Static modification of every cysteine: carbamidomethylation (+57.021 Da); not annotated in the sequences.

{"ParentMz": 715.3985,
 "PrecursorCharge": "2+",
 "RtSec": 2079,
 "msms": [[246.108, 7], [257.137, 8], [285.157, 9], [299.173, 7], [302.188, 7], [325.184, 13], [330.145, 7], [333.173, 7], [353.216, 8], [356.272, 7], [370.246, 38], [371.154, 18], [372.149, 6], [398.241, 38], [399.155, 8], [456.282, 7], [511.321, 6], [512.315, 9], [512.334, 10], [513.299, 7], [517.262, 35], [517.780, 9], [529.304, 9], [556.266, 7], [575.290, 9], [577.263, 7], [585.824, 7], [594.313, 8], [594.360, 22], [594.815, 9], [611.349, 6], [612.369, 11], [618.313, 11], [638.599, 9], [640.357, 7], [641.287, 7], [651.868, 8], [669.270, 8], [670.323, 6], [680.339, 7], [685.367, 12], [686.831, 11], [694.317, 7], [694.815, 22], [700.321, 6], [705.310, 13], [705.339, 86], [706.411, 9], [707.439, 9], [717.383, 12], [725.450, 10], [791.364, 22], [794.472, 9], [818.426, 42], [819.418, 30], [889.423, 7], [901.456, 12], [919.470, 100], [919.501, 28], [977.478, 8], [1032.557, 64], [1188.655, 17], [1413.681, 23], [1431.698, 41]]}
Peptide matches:
- GAIGVITLSTPSGEK - 0.99
Modifications: none | Chemical formula: C62H108N16O22 | Monoisotopic mass: 1428.7824 Da | Share of listed intensity explained: 53% | Bonds covered: 9 of 14 | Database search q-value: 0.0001 | Organism: Caulobacter vibrioides
Peak assignments: 333.173 -> y3+, 517.262 -> y5+, 618.313 -> y6+, 705.339 -> y7+, 818.426 -> y8+, 919.470 -> y9+, 1032.557 -> y10+, 1188.655 -> y12+, 299.173 -> b4+, 398.241 -> b5+, 511.321 -> b6+, 612.369 -> b7+, 725.450 -> b8+, 901.456 -> y9-H2O+, 585.824 -> y12-H2O++, 594.360 -> b7-H2O+, 707.439 -> b8-H2O+, 794.472 -> b9-H2O+, 370.246 -> a5+, 371.154 -> internal-PSGE

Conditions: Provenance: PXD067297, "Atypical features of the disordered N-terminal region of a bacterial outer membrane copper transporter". organism=Caulobacter vibrioides NA1000. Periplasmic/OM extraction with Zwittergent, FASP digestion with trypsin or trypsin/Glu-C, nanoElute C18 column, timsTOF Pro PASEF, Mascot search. Recorded for this sample: strain: NA1000; medium: PYE. Proteins were cut into peptides with trypsin. Instrument | timsTOF Pro.